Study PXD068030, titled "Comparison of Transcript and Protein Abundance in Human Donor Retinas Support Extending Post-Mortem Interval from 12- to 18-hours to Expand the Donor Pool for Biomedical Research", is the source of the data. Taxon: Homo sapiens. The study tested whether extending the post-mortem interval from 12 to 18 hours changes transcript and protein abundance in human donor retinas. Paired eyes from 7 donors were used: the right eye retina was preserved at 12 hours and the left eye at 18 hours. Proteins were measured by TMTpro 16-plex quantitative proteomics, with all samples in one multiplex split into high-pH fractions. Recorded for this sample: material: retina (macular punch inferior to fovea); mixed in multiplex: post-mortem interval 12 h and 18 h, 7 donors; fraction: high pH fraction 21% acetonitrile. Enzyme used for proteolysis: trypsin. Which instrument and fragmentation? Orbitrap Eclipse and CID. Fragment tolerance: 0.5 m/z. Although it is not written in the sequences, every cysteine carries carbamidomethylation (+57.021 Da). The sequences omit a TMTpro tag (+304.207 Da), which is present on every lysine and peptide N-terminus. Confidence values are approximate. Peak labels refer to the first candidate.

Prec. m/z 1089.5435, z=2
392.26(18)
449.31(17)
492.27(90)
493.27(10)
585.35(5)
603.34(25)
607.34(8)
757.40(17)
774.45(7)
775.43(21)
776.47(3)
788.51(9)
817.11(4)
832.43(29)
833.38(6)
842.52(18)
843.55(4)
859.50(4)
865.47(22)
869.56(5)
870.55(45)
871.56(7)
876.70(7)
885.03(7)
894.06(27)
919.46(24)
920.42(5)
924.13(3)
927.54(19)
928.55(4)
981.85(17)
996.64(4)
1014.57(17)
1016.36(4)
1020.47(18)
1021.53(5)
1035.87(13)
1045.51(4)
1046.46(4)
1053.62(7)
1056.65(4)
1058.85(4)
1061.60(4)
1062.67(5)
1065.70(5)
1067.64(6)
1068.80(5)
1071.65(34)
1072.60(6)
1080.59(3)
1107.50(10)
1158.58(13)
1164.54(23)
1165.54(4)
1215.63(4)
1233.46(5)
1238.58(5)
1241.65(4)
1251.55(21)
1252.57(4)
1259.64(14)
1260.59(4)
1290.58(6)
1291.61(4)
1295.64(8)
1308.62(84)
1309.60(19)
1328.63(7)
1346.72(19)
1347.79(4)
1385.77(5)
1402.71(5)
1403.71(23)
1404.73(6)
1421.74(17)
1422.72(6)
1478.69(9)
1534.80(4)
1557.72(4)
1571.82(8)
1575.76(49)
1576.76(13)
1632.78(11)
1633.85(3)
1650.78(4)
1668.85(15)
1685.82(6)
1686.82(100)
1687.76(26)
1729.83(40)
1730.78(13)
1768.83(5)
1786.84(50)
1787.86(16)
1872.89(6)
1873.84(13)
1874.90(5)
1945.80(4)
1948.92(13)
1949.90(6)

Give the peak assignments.
1686.82	b17
492.27	y4
1308.62	y14
1786.84	y20
1575.76	y17
870.55	b7
1729.83	y19
1071.65	b10
832.43	y8
894.06	y20²⁺
1687.76	b17 M+1
603.34	b4
919.46	y9
1164.54	y12
1403.71	b14
865.47	y19²⁺
775.43	y7
1251.55	y13
1309.60	y14 M+1
1346.72	b13
927.54	b8
842.52	a7
1020.47	y10
392.26	b1
757.40	b6
449.31	b2
1014.57	b9
1421.74	y15
1787.86	y20 M+1
1668.85	b17-H2O
1259.64	b12
1730.78	y19 M+1
1576.76	y17 M+1
1158.58	b11
1632.78	y18
1107.50	y11
493.27	y4 M+1
788.51	y17²⁺
1478.69	y16
1571.82	b16
607.34	y5
1328.63	b13-H2O
871.56	b7 M+1
1053.62	b10-H2O
1422.72	y15 M+1
833.38	y8 M+1
1072.60	b10 M+1
1290.58	y14-H2O
1872.89	b19
920.42	y9 M+1
1385.77	b14-H2O
585.35	b4-H2O
1768.83	y20-H2O
1021.53	y10 M+1
1252.57	y13 M+1
996.64	b9-H2O
1260.59	b12 M+1
1241.65	b12-H2O
1165.54	y12 M+1
1347.79	b13 M+1
1557.72	y17-H2O
928.55	b8 M+1
1080.59	precursor-H2O²⁺
1633.85	y18 M+1
776.47	y7 M+1

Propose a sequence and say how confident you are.
SGPGPGLGSGSTSGPADSVMR (99%)